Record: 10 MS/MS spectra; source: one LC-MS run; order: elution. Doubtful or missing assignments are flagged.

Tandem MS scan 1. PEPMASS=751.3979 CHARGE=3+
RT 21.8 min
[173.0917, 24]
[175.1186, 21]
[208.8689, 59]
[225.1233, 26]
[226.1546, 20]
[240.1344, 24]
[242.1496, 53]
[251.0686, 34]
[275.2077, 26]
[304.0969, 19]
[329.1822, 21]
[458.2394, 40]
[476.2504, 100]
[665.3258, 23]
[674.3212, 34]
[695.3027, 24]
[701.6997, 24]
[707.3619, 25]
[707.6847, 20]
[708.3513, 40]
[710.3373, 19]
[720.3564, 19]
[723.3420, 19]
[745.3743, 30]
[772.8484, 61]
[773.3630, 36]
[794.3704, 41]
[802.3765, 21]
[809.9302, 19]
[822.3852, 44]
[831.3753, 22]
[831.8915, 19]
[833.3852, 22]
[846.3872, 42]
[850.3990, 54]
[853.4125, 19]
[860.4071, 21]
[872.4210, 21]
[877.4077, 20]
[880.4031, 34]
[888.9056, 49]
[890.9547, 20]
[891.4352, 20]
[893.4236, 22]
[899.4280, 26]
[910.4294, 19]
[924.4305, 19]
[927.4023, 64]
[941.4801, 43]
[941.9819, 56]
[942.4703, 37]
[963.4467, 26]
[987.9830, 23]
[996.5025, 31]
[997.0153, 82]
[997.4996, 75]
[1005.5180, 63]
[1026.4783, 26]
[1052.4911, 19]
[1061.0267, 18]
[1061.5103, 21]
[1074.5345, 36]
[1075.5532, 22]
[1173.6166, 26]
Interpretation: LQQTNVEHKVDTFSSVYKK via the M+1 peak, 0.90
Fragment matches:
  275.2077 y2
  1074.5345 y9
  1173.6166 y10
  890.9547 y15++
  941.4801 y16++
  1005.5180 y17++
  242.1496 b2
  996.5025 y17-H2O++
  997.0153 y17-NH3++
  1061.0267 y18-NH3++
  225.1233 b2-NH3
  745.3743 precursor-NH3+++
  941.9819 y16++ isotope

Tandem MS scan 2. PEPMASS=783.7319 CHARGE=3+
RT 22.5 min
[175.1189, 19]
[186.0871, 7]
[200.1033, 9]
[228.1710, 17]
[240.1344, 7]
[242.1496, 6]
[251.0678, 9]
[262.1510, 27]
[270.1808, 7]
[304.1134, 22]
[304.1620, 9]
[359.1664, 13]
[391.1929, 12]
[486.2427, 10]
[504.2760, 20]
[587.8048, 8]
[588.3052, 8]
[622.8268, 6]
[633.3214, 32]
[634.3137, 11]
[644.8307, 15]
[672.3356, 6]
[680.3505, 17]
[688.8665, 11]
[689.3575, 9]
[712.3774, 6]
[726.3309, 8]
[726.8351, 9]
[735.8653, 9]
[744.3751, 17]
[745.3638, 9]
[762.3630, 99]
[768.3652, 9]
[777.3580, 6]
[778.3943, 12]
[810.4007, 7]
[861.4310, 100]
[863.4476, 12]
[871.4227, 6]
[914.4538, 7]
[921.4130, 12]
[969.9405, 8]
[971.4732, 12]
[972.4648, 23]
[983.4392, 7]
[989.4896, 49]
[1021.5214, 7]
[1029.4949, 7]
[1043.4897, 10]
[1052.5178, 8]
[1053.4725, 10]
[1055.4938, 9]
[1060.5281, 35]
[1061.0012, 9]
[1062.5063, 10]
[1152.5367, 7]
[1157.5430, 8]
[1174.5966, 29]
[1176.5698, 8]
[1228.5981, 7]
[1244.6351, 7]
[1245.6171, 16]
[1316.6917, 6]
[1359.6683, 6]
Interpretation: VKLQKEM[Oxidation]ETANAQVEELESR via the M+1 peak, 0.99
Fragment matches:
  175.1189 y1
  262.1510 y2
  391.1929 y3
  504.2760 y4
  633.3214 y5
  762.3630 y6
  861.4310 y7
  989.4896 y8
  1060.5281 y9
  1245.6171 y11
  1061.0012 y18++
  228.1710 b2
  587.8048 b10++
  644.8307 b11++
  680.3505 b12++
  744.3751 b13++
  971.4732 y8-H2O
  972.4648 y8-NH3
  486.2427 y8-H2O++
  1043.4897 y9-NH3
  1157.5430 y10-NH3
  735.8653 b13-NH3++
  1174.5966 precursor++
  186.0871 int AN
  200.1033 int AQ
  242.1496 int LQ
  588.3052 b10++ isotope

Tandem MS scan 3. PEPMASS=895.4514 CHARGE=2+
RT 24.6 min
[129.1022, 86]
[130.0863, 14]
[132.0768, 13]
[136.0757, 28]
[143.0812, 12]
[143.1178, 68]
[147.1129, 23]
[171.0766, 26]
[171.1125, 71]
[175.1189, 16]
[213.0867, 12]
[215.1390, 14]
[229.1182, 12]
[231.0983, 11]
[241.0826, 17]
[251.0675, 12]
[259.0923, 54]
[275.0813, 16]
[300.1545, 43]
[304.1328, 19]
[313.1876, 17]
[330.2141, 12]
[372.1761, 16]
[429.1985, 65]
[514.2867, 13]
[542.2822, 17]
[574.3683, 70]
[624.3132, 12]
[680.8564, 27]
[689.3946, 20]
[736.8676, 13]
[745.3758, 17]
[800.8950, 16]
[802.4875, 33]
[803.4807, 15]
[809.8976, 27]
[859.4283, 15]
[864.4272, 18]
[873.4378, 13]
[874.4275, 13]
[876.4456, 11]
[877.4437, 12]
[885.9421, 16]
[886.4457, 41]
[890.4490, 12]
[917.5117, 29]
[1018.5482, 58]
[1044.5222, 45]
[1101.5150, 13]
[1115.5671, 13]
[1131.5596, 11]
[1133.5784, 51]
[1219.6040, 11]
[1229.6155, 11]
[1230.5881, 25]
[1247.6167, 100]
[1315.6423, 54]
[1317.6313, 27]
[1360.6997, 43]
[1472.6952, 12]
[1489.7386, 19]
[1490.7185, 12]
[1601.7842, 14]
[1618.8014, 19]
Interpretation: AVEELNDTDLDGRTIK via the M+1 peak, 0.99
Fragment matches:
  147.1129 y1
  574.3683 y5
  689.3946 y6
  802.4875 y7
  917.5117 y8
  1018.5482 y9
  1133.5784 y10
  1247.6167 y11
  624.3132 y11++
  1360.6997 y12
  680.8564 y12++
  1489.7386 y13
  745.3758 y13++
  1618.8014 y14
  809.8976 y14++
  859.4283 y15++
  171.1125 b2
  300.1545 b3
  429.1985 b4
  542.2822 b5
  129.1022 y1-H2O
  130.0863 y1-NH3
  1115.5671 y10-H2O
  1229.6155 y11-H2O
  1230.5881 y11-NH3
  736.8676 y13-NH3++
  1601.7842 y14-NH3
  800.8950 y14-H2O++
  143.1178 a2
  514.2867 a5
  885.9421 precursor-H2O++
  886.4457 precursor-NH3++
  215.1390 int TI
  229.1182 int VE
  231.0983 int EE-CO
  241.0826 int EE-H2O
  259.0923 int EE
  372.1761 int EEL

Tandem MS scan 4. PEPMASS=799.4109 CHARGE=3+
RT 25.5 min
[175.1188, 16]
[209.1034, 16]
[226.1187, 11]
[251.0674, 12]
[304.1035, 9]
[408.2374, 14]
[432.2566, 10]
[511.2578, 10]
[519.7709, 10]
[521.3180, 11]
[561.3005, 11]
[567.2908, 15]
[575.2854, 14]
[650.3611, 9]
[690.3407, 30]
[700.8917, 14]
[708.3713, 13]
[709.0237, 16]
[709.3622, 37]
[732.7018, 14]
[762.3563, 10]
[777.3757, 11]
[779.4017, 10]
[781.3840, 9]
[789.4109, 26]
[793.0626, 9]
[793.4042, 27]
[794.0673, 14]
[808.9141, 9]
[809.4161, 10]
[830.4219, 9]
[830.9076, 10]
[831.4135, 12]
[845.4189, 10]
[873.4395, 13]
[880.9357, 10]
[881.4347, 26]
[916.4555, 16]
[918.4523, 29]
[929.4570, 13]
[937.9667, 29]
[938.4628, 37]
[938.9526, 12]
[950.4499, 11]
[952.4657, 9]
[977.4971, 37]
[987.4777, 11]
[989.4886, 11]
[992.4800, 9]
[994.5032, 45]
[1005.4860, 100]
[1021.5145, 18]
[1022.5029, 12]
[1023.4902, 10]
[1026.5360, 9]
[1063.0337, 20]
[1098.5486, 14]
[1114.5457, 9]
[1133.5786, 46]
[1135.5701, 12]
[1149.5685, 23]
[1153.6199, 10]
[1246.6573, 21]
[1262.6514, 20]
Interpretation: AKAHLEEGNAQLKSEVEELGSR via the M+1 peak, 0.99
Fragment matches:
  175.1188 y1
  432.2566 y4
  561.3005 y5
  690.3407 y6
  789.4109 y7
  918.4523 y8
  1005.4860 y9
  1133.5786 y10
  567.2908 y10++
  1246.6573 y11
  808.9141 y15++
  873.4395 y16++
  937.9667 y17++
  994.5032 y18++
  1063.0337 y19++
  709.0237 y19+++
  1098.5486 y20++
  732.7018 y20+++
  408.2374 b4
  521.3180 b5
  650.3611 b6
  779.4017 b7
  1021.5145 b10
  511.2578 b10++
  1149.5685 b11
  575.2854 b11++
  1262.6514 b12
  987.4777 y9-H2O
  929.4570 y17-NH3++
  793.4042 precursor-NH3+++
  209.1034 int AH
  709.3622 y19+++ isotope
  809.4161 y15++ isotope
  938.4628 y17++ isotope

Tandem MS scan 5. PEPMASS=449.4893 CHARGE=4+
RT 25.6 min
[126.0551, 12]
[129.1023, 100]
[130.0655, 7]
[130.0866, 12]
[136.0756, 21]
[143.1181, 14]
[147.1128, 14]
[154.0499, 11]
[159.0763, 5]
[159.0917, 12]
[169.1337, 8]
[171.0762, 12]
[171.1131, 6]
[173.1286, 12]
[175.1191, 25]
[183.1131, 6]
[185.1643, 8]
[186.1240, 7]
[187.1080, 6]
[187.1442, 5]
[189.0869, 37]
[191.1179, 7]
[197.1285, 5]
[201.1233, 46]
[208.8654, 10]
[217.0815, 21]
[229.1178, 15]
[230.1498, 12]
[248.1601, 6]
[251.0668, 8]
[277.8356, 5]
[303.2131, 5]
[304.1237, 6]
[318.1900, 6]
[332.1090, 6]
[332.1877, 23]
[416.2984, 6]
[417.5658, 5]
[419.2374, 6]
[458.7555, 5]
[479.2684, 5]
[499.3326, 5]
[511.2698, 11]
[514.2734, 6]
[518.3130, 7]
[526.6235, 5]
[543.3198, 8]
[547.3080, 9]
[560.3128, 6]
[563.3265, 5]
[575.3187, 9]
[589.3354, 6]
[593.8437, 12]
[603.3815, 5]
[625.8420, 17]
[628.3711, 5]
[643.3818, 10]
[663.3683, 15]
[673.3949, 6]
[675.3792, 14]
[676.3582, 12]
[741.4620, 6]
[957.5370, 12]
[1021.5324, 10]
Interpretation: SEDLVTKSELEM[Oxidation]LKR via the M+1 peak, 0.99
Fragment matches:
  175.1191 y1
  303.2131 y2
  416.2984 y3
  1021.5324 y8
  511.2698 y8++
  575.3187 y9++
  625.8420 y10++
  417.5658 y10+++
  675.3792 y11++
  526.6235 y13+++
  217.0815 b2
  332.1090 b3
  499.3326 y4-CH4SO
  741.4620 y6-CH4SO
  957.5370 y8-CH4SO
  479.2684 y8-CH4SO++
  543.3198 y9-CH4SO++
  593.8437 y10-CH4SO++
  643.3818 y11-CH4SO++
  189.0869 a2

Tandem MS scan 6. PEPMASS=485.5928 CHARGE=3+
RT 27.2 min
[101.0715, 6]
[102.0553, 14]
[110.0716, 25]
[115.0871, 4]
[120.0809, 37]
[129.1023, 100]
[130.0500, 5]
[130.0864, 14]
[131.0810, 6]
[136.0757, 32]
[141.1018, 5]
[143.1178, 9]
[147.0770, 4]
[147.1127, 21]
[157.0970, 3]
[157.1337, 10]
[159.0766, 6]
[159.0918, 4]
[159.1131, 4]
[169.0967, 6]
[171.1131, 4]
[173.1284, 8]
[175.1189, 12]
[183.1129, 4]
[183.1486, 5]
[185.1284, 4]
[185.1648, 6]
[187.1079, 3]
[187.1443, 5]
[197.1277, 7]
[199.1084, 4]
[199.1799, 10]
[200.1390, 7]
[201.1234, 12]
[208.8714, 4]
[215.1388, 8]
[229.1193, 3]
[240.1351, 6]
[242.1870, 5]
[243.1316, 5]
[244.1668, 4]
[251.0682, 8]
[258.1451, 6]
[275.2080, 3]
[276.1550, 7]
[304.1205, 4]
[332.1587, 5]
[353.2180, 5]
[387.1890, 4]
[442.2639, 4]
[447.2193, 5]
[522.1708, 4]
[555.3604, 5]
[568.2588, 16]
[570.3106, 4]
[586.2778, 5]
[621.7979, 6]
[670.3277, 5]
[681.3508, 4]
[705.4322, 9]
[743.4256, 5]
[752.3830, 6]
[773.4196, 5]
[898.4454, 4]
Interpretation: AKEIIM[Oxidation]AIYEEK via the M+1 peak, 0.99
Fragment matches:
  147.1127 y1
  276.1550 y2
  568.2588 y4
  681.3508 y5
  752.3830 y6
  200.1390 b2
  442.2639 b4
  773.4196 b7
  129.1023 y1-H2O
  130.0864 y1-NH3
  258.1451 y2-H2O
  387.1890 y3-H2O
  183.1129 b2-NH3
  102.0553 imm(E)
  136.0757 imm(Y)

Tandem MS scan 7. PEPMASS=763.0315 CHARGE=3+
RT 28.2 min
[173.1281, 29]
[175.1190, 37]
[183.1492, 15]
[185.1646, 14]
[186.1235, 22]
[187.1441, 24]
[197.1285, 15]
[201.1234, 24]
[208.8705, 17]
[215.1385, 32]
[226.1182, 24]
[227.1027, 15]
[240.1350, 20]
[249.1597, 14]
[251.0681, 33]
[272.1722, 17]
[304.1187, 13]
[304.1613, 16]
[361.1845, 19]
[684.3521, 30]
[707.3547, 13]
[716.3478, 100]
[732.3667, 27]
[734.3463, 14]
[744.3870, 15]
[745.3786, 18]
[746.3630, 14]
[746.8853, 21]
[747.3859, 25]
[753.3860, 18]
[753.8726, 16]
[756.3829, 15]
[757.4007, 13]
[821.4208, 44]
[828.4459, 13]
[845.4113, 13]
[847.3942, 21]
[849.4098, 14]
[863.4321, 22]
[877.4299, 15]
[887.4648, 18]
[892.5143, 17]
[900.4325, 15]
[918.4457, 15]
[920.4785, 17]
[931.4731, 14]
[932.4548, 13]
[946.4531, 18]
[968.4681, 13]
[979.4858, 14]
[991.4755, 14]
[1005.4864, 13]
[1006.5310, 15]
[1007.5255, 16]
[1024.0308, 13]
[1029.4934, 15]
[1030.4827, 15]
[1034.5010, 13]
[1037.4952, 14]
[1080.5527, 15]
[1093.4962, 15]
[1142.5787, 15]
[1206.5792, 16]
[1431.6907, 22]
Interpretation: ITDGEEPLPQIM[Oxidation]VDGKADGER via the M+1 peak, 0.99
Fragment matches:
  175.1190 y1
  304.1613 y2
  361.1845 y3
  732.3667 y7
  847.3942 y8
  946.4531 y9
  1093.4962 y10
  1206.5792 y11
  1431.6907 y13
  716.3478 y13++
  821.4208 y15++
  215.1385 b2
  1029.4934 y10-CH4SO
  1142.5787 y11-CH4SO
  684.3521 y13-CH4SO++
  707.3547 y13-H2O++
  877.4299 y16-NH3++
  197.1285 b2-H2O
  187.1441 a2

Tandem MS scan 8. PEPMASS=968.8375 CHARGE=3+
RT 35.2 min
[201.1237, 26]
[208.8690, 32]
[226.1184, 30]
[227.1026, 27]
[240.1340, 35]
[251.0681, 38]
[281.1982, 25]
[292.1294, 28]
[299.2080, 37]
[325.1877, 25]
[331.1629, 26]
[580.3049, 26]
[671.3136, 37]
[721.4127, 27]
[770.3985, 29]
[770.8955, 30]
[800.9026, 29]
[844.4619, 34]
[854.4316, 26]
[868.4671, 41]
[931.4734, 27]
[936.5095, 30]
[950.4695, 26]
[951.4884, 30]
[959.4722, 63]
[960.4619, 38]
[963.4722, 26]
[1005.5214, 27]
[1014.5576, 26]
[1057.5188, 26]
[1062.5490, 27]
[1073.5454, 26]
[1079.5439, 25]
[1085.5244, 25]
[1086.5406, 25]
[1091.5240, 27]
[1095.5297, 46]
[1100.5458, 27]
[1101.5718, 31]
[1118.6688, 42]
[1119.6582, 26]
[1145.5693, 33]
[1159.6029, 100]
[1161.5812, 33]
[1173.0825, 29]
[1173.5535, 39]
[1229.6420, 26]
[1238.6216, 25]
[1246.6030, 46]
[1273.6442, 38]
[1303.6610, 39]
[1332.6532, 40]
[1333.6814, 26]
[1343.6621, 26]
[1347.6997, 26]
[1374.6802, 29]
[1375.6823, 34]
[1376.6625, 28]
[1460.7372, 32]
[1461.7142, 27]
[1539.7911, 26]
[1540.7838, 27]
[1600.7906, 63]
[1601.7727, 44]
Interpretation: GKIIFGVSSVNSNPETNPGHFAAYLQR via the M+1 peak, 0.80 or GKIIFGVSSVNSN[Deamidated]PETNPGHFAAYLQR, 0.05
Fragment matches for the first candidate:
  868.4671 y7
  1005.5214 y8
  1062.5490 y9
  1159.6029 y10
  580.3049 y10++
  1273.6442 y11
  1600.7906 y14
  800.9026 y14++
  1246.6030 y23++
  299.2080 b3
  281.1982 b3-H2O
  331.1629 int GVSS

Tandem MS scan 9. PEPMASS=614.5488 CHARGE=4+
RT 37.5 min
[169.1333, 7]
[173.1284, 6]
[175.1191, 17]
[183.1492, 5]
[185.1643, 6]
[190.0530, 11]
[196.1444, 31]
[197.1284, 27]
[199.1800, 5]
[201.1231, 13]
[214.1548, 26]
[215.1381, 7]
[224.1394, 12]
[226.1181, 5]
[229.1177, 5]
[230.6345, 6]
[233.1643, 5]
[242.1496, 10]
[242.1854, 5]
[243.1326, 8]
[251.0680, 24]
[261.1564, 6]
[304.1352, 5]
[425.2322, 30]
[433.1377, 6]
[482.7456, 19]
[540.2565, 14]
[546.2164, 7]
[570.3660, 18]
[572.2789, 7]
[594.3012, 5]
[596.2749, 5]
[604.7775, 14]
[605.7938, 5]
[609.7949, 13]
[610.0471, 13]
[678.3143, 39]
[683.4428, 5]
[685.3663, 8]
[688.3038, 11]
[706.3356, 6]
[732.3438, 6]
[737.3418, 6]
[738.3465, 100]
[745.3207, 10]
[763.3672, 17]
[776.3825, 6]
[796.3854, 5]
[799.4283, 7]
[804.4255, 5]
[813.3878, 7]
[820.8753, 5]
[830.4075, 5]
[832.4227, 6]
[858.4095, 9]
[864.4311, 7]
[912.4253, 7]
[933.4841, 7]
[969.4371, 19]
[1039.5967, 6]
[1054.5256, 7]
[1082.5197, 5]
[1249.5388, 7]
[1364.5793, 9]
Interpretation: QLPFRGDDGIFEDDFIEERR via the M+1 peak, 0.99
Fragment matches:
  175.1191 y1
  230.6345 y3++
  425.2322 y6++
  482.7456 y7++
  540.2565 y8++
  604.7775 y9++
  678.3143 y10++
  763.3672 y12++
  820.8753 y13++
  738.3465 y18+++
  242.1496 b2
  572.2789 y4-NH3
  685.3663 y5-NH3
  832.4227 y6-NH3
  224.1394 b2-H2O
  912.4253 b8-NH3
  969.4371 b9-NH3
  1082.5197 b10-NH3
  737.3418 b13-NH3++
  214.1548 a2
  609.7949 precursor-H2O++++
  215.1381 int IE-CO
  243.1326 int IE
  688.3038 int PFRGDD
  610.0471 precursor-H2O++++ isotope

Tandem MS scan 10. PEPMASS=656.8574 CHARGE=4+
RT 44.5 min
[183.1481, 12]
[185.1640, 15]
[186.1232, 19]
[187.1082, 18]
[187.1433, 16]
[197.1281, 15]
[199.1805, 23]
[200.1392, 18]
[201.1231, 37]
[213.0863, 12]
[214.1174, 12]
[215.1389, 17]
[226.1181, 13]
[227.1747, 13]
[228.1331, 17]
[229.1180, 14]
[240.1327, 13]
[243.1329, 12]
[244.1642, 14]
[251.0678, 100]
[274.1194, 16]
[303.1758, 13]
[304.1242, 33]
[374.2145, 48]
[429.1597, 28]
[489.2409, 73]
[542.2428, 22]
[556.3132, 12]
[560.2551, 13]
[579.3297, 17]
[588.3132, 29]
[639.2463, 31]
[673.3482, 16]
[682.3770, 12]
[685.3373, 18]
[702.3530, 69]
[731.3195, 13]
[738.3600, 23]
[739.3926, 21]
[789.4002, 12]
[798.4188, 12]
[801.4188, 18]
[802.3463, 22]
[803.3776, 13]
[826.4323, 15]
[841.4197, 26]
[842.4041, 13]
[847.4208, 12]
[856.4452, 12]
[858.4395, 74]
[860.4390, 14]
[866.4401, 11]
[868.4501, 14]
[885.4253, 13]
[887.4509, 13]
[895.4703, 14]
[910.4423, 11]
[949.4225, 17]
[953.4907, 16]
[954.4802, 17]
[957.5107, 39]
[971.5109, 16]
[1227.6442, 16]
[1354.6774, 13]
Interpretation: ETTDLIANLLGKPNSVVGVNVDAGAR via the M+1 peak, 0.85
Fragment matches:
  303.1758 y3
  374.2145 y4
  489.2409 y5
  588.3132 y6
  702.3530 y7
  801.4188 y8
  858.4395 y9
  957.5107 y10
  560.2551 b5
  673.3482 b6
  971.5109 b9
  685.3373 y7-NH3
  841.4197 y9-NH3
  213.0863 b2-H2O
  429.1597 b4-H2O
  542.2428 b5-H2O
  953.4907 b9-H2O
  954.4802 b9-NH3

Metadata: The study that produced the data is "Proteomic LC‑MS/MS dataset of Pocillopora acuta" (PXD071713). Species: Pocillopora acuta. Recorded for this sample: material: whole larvae (pool of 10); time: planula larva. Peptides were generated by digestion with trypsin. Fragmentation: HCD; instrument: Q Exactive HF.